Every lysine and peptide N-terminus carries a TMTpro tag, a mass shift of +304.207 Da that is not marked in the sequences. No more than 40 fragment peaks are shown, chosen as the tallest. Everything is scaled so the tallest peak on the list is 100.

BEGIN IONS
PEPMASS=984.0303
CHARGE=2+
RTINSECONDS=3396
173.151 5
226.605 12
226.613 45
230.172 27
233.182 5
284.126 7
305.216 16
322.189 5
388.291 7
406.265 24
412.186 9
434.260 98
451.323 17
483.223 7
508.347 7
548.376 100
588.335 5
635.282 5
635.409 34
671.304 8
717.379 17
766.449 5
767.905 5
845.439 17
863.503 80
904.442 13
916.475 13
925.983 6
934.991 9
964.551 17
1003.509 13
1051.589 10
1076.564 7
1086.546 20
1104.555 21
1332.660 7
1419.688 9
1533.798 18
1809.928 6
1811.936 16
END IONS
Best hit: EPGEQASTPMSPK, 0.99
Calculated mass: 1966.0327 Da
Precursor error: +6.8 ppm
Matched intensity: 76%
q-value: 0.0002
Protein match: Huntingtin (Htt, P42859)
Position in protein: 1169-1181
Observed mass: 1966.046 Da
Ion assignments: PGE internal (284.126); whole tag (305.216); a1 (406.265); PGEQ internal (412.186); b1 (434.260); y1 (451.323); PGEQA internal (483.223); y2 (548.376); b3 (588.335); y3 (635.409); b4 (717.379); y4 (766.449); b5 (845.439); y5 (863.503); b6 (916.475); y6 (964.551); b7 (1003.509); y7 (1051.589); a8 (1076.564); b8-H2O (1086.546); b8 (1104.555); b10 (1332.660); b11 (1419.688); y12 (1533.798)

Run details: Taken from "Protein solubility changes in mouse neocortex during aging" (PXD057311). This sample is of Mus musculus origin. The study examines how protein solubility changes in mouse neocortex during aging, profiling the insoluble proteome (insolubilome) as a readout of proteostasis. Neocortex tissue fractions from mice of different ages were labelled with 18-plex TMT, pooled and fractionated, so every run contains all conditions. Sample details: run type: fraction series; material: neocortex; fraction: basic pH fraction 54. Protein cleavage by trypsin. Tandem mass spectra were obtained on Orbitrap Exploris 480 by means of HCD fragmentation.